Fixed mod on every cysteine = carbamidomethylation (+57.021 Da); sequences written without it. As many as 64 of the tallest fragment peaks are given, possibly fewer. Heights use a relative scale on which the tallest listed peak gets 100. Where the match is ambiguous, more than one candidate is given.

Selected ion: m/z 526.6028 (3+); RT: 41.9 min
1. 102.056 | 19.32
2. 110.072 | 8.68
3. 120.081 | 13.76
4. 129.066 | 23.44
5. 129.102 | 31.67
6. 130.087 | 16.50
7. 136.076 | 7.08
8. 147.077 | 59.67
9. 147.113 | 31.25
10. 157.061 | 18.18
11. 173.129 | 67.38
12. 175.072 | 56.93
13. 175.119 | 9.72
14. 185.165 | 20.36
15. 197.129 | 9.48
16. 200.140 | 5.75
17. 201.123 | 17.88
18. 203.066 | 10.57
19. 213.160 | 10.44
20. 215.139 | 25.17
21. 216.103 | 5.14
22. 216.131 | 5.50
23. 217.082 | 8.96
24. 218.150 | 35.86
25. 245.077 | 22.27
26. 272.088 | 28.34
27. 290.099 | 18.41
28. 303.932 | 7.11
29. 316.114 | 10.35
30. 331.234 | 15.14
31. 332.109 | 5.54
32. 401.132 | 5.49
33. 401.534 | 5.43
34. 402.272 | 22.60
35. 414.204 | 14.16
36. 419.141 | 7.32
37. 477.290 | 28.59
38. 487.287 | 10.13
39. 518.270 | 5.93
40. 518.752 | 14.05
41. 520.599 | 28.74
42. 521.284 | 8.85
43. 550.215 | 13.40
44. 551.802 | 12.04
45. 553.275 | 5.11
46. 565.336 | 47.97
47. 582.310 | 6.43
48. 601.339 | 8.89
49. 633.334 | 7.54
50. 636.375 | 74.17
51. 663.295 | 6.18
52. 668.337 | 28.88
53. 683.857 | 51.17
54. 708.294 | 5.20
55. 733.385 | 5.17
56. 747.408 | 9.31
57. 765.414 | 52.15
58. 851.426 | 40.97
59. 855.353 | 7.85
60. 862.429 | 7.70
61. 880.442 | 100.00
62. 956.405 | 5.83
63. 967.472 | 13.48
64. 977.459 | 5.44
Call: EIGDKDRDFAAAAAK
ID confidence: 90%
PTMs: none; Calculated monoisotopic mass: 1576.7845 Da; Mass error: +1.3 ppm; Share of listed intensity explained: 21%; Residues whose order the peaks leave open: E1-I2, G3-D4, D6-A10
What each peak is: y2 218.150, y1-H2O 129.102, y1 147.113, y13^2 668.337, precursor-H2O^3 520.599, a2 215.139, a1 102.056, y2-NH3 201.123, y1-NH3 130.087, F immonium 120.081, y11^2 582.310, y10^2 518.270, y2-H2O 200.140, y5^2 216.131

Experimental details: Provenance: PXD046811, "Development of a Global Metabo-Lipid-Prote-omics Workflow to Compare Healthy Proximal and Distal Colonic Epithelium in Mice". Species: Mus musculus. Sample details: genotype: wild type; health: healthy. The proteins underwent trypsin digestion. Note that the data were acquired on Q Exactive HF-X with HCD fragmentation.